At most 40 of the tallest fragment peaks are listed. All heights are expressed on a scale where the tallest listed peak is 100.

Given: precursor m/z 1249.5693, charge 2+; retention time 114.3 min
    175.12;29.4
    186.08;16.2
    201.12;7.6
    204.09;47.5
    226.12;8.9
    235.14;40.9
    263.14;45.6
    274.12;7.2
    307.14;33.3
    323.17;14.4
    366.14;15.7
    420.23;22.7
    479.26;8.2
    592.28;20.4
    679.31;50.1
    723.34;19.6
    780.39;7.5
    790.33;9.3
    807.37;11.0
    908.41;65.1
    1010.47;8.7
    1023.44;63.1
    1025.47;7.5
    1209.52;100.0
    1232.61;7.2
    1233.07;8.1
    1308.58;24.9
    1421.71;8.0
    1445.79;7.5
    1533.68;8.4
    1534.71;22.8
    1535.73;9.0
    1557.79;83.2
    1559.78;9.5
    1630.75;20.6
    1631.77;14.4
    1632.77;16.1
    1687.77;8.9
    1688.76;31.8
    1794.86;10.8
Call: YVVTGSGM[Oxidation]GPPQVWDTQSGDLC[Carbamidomethyl]K
Estimated confidence: secure, 99%
PTMs: oxidation on M8 and carbamidomethylation on C22
Molecular formula: C107H164N28O37S2
Intensity explained: 61%
Cleavages seen: 13 of 22
Residues whose order the peaks leave open: Y1-V2, V3-M8, P11-Q12, G19-D20, C22-K23
Assignments:
201.12,VT internal
226.12,PQ internal
235.14,a2
263.14,b2
274.12,LC[Carbamidomethyl] internal
307.14,y2
323.17,PPQ internal
420.23,y3
592.28,y5
679.31,y6
723.34,PPQVWD internal
790.33,y7-NH3
807.37,y7
908.41,y8
1023.44,y9
1209.52,y10
1308.58,y11
1533.68,y13
1630.75,y14
1687.77,y15

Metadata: Source species: Schistosoma mansoni. Experimental condition: material: male head; time: adult, 45 days after mouse infection; sex: male. The proteins were cleaved with trypsin.